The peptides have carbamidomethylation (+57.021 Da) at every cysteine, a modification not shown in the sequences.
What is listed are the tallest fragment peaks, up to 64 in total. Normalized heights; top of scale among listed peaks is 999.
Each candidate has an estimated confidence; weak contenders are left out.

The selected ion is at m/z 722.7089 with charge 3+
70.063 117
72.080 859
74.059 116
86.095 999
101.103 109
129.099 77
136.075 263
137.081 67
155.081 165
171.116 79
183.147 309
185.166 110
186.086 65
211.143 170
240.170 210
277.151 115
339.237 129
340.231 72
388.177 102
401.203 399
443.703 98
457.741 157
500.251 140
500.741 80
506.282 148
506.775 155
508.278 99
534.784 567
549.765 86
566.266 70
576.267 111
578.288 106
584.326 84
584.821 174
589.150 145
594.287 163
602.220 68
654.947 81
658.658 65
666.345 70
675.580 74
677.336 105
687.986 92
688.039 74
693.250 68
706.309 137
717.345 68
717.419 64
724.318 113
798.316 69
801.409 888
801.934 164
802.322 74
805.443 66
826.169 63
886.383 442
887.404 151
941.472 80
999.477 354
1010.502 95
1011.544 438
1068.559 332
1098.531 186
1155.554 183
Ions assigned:
74.06	y(1)^2
801.41	y(8)
401.20	y(8)^2
1011.54	y(10)
506.28	y(10)^2
1068.56	y(11)
534.78	y(11)^2
584.33	y(12)^2
594.29	b(5)
886.38	b(7)
443.70	b(7)^2
999.48	b(8)
500.25	b(8)^2
1098.53	b(9)
1155.55	b(10)
578.29	b(10)^2
1010.50	b(19)^2
576.27	b(5)-H2O
155.08	internal-GP
183.15	internal-PI-CO
211.14	internal-PI
277.15	internal-YI
70.06	imm(P)
72.08	imm(V)
86.10	imm(L/I)
136.08	imm(Y)
Best match: EHVEVEYIVGPIPINDGTGK
Confidence: 0.90
Monoisotopic mass: 2165.1004 Da
Explained intensity: 68%
Backbone bonds with an ion: 7 of 19
Protein: Lysosomal alpha-mannosidase (L484_008686, W9R0K3)
Stretches of unproven order: E1-V5, E6-Y7, P11-I12, P13-G19

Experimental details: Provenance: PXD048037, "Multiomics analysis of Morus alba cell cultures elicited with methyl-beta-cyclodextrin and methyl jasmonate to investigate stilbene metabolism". The origin of the sample is Morus alba. Experimental condition: material: suspension culture cells; extract: total protein, phenol extraction, tryptic digest. Digested with trypsin. The mass spectrometer used was 6550 iFunnel Q-TOF LC/MS, with CID as the fragmentation method.